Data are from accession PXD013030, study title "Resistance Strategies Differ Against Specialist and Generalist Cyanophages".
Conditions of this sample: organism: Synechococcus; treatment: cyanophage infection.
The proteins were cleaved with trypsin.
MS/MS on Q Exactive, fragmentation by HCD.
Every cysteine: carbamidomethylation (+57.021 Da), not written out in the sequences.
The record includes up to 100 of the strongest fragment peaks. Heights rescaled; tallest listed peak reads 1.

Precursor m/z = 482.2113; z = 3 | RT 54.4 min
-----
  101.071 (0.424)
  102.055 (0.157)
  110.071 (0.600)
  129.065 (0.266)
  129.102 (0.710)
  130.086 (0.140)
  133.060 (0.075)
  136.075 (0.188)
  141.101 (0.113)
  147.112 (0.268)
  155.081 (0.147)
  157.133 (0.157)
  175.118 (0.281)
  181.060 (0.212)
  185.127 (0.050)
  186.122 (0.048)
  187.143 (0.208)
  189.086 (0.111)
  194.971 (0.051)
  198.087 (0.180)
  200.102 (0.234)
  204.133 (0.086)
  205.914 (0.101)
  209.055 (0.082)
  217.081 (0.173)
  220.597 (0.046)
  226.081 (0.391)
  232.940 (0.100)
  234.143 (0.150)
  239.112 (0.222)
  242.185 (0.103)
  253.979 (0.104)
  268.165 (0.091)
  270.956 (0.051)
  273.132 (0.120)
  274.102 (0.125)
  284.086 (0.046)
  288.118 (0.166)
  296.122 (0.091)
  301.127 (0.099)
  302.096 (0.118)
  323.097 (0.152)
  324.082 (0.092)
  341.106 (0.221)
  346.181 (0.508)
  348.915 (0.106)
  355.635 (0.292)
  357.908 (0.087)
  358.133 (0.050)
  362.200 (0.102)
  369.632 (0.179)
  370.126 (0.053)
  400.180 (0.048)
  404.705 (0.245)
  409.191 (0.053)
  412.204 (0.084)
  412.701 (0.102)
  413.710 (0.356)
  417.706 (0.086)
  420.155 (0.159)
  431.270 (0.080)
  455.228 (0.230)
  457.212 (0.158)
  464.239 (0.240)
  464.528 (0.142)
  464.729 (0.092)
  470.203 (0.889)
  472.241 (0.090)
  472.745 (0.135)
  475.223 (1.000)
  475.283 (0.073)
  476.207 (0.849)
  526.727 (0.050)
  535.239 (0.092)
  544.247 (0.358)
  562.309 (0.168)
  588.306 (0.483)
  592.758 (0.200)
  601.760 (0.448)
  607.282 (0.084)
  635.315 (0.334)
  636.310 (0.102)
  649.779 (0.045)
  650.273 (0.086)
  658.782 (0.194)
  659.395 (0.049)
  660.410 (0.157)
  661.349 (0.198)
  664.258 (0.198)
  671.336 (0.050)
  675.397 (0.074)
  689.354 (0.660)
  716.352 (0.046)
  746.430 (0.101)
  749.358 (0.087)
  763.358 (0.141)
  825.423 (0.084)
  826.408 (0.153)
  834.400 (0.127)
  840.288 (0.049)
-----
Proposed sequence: QNDCTHTIEGNR
Certainty: 99%
Formula: C55H89N21O23S; Theoretical neutral mass: 1443.6161 Da; Precursor mass error: -2.8 ppm; Cleavages seen: 9 of 11; Residues the ladder does not order: C4-T5, G10-N11
Assignments:
| m/z | ion |
|---|---|
| 175.118 | y1 |
| 346.181 | y3 |
| 475.223 | y4 |
| 588.306 | y5 |
| 689.354 | y6 |
| 826.408 | y7 |
| 413.710 | y7^2 |
| 544.247 | y9^2 |
| 601.760 | y10^2 |
| 658.782 | y11^2 |
| 358.133 | b3 |
| 457.212 | y4-H2O |
| 671.336 | y6-H2O |
| 404.705 | y7-H2O^2 |
| 455.228 | y8-H2O^2 |
| 535.239 | y9-H2O^2 |
| 592.758 | y10-H2O^2 |
| 649.779 | y11-H2O^2 |
| 650.273 | y11-NH3^2 |
| 226.081 | b2-NH3 |
| 341.106 | b3-NH3 |
| 369.632 | b6-H2O^2 |
| 370.126 | b6-NH3^2 |
| 840.288 | b7-NH3 |
| 420.155 | b7-H2O^2 |
| 101.071 | a1 |
| 476.207 | precursor-H2O^3 |
| 239.112 | internal TH |
| 102.055 | immonium E |
| 110.071 | immonium H |